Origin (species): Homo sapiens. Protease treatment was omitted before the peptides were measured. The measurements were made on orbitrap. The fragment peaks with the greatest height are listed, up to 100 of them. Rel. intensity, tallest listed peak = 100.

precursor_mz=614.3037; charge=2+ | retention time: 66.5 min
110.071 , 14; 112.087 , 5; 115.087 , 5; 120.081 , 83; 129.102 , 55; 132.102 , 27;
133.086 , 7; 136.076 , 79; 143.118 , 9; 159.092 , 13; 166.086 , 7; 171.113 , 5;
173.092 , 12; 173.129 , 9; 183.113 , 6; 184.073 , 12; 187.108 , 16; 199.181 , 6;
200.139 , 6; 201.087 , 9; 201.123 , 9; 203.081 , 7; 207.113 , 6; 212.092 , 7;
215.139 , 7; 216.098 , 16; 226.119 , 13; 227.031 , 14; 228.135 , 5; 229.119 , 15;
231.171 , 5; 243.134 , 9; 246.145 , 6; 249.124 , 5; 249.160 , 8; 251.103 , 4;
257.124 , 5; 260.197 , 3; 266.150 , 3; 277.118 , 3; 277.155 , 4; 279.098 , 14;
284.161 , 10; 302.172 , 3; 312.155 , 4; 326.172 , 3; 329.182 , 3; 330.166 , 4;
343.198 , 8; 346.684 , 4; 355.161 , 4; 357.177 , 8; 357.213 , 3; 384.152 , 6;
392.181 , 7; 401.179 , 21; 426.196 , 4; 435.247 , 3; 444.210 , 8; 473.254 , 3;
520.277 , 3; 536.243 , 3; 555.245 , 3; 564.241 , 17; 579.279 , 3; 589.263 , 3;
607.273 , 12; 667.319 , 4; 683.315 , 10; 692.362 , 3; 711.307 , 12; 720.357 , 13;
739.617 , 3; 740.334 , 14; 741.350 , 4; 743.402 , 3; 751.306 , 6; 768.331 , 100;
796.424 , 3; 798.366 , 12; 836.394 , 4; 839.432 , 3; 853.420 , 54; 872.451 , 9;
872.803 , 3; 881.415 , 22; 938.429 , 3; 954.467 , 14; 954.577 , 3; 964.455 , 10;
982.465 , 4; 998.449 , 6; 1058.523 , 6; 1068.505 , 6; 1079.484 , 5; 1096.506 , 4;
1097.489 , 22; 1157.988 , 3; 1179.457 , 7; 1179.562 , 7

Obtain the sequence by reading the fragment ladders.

A neutral mass of 1226.593 Da follows from the precursor at m/z 614.3037 with charge 2+.

The b ions, taken from the N-terminus, build up from a proton (1.007):
b ion 401.179: +400.172 = a gap, left open
b ion 564.241: +163.062 = Y
b ion 711.307: +147.066 = F
b ion 768.331: +57.024 = G
b ion 881.415: +113.084 = L/I
b ion 982.465: +101.050 = T
b ion 1096.506: +114.041 = N
Taking water and the last b ion from MH+ leaves 113.08 = L/I

From these steps alone: [gap 400.172]YFGLTNL. I and L are not distinguished.

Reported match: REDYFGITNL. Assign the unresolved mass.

400.172 Da is RED, whose residues add up to 400.171.
Total: 1226.593 Da calculated, 1226.593 Da from the precursor.

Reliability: secure, 99%
Ion assignments:
768.331,b6
120.081,imm(F)
136.076,imm(Y)
853.420,a7
132.102,y1
881.415,b7
401.179,b3
564.241,b4
229.119,y2-NH3
740.334,a6
954.467,a8
711.307,b5
964.455,b8-H2O
683.315,a5
246.145,y2
751.306,b6-NH3
384.152,b3-NH3
1068.505,a9
228.135,y2-H2O
1079.484,b9-NH3
112.087,imm(R-NH3)
330.166,y3-NH3
982.465,b8
1096.506,b9
536.243,a4
329.182,y3-H2O